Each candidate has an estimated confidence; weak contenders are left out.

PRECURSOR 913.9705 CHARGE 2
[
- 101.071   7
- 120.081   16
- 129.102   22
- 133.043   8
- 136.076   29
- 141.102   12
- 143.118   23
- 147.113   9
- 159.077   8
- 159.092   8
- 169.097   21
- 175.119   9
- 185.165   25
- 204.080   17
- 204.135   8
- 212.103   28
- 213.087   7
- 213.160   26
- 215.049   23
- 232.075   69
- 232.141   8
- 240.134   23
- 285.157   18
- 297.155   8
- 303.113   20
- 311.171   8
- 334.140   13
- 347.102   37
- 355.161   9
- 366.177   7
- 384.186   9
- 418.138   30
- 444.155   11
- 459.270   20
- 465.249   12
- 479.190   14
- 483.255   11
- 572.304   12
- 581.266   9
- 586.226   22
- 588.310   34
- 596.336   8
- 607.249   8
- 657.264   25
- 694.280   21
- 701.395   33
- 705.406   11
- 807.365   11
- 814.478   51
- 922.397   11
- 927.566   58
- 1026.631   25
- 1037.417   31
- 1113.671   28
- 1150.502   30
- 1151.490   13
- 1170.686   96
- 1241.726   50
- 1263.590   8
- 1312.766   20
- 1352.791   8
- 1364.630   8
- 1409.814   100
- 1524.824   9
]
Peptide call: AC[Carbamidomethyl]ADPAAGSVILLE[Carbamidomethyl]NLR [0.25]
Precursor neutral mass: 1825.926 Da
Annotation: 133.04 [C(cam) immonium]; 141.10 [internal PA-CO]; 169.10 [internal PA]; 175.12 [y1]; 185.17 [internal VI-CO]; 204.08 [a2]; 213.09 [internal DP]; 213.16 [internal VI]; 232.08 [b2]; 240.13 [internal PAA]; 297.16 [internal PAAG]; 303.11 [b3]; 347.10 [internal C[Carbamidomethyl]AD]; 355.16 [internal ADPA]; 384.19 [internal PAAGS]; 418.14 [b4]; 444.16 [internal C[Carbamidomethyl]ADP]; 483.26 [internal PAAGSV]; 586.23 [b6]; 588.31 [y4]; 657.26 [b7]; 701.40 [y5]; 705.41 [y13++]; 814.48 [y6]; 927.57 [y7]; 1026.63 [y8]; 1113.67 [y9]; 1170.69 [y10]; 1241.73 [y11]; 1312.77 [y12]; 1409.81 [y13]; 1524.82 [y14]

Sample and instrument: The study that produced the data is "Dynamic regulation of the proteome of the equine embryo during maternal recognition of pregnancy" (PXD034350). The sample derives from Equus caballus. Digestion protease: trypsin. Spectra were acquired by HCD fragmentation; the instrument was Q Exactive HF.